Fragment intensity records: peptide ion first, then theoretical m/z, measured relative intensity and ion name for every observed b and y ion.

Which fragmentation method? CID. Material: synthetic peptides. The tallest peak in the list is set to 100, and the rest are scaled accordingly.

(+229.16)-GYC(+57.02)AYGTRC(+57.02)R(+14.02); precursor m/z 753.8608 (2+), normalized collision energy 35
287.192 16 b1
332.171 5 y5(2+)
349.165 21 y2
413.703 15 y6(2+)
449.222 3 y7(2+)
450.255 49 b2
505.266 27 y3
529.237 10 y8(2+)
579.782 64 b8(2+)
606.314 14 y4
610.286 61 b3
659.797 75 b9(2+)
663.336 100 y5
681.323 78 b4
826.399 14 y6
844.386 47 b5
897.436 23 y7
901.408 43 b6
1002.455 45 b7
1057.467 13 y8
1158.556 46 b8
1220.530 8 y9
1318.587 56 b9

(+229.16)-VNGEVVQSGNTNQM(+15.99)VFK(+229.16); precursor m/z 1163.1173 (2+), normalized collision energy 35
329.239 27 b1
376.276 45 y1
500.303 18 b3
523.344 55 y2
622.413 27 y3
629.346 64 b4
728.414 91 b5
827.482 100 b6
897.507 18 y5
955.541 82 b7
1011.549 27 y6
1042.573 36 b8
1099.594 27 b9
1112.597 27 y7
1213.637 27 b10
1283.661 18 y9
1314.685 18 b11
1370.694 45 y10
1428.728 9 b12
1498.752 27 y11
1556.787 18 b13
1597.821 18 y12
1696.889 9 y13
1949.959 18 b16

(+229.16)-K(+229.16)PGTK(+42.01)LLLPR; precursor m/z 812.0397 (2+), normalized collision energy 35
272.172 2 y2
385.256 2 y3
498.340 2 y4
506.831 8 b5(2+)
563.373 21 b6(2+)
587.428 56 b1
611.424 2 y5
619.915 27 b7(2+)
676.458 17 b8(2+)
724.984 3 b9(2+)
781.529 6 y6
882.577 1 y7
939.599 2 y8
1012.656 2 b5
1036.651 100 y9
1125.740 4 b6
1238.824 7 b7
1351.908 10 b8
1448.960 2 b9

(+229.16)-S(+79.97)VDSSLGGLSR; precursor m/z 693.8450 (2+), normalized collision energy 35
245.143 2 y5(2+)
262.151 7 y2
301.685 9 y6(2+)
345.201 5 y7(2+)
375.235 3 y3
397.169 11 b1
432.257 7 y4
446.230 5 y9(2+)
489.278 19 y5
496.237 2 b2
602.362 15 y6
611.264 45 b3
689.394 2 y7
776.426 100 y8
785.328 4 b5
891.453 16 y9
898.412 4 b6
955.434 8 b7
990.521 24 y10
1012.455 11 b8
1125.539 4 b9
1212.571 14 b10

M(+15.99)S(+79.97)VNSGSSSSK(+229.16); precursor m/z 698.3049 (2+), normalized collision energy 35
315.041 9 b2
362.706 4 y5(2+)
376.276 50 y1
414.109 12 b3
434.732 8 y7(2+)
463.308 67 y2
491.754 5 y8(2+)
528.152 38 b4
541.288 12 y9(2+)
550.340 57 y3
615.184 35 b5
637.372 100 y4
672.206 58 b6
724.404 40 y5
759.238 9 b7
781.425 59 y6
846.270 6 b8
868.457 58 y7
933.302 11 b9
982.500 97 y8
1020.334 11 b10
1081.569 7 y9

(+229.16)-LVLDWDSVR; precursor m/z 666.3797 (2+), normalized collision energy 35
274.187 2 y2
343.254 30 b1
361.219 100 y3
442.323 31 b2
476.246 2 y4
555.407 22 b3
662.326 35 y5
670.434 15 b4
777.353 7 y6
856.513 4 b5
890.437 12 y7
971.540 69 b6
989.505 22 y8
1058.572 7 b7
1157.640 6 b8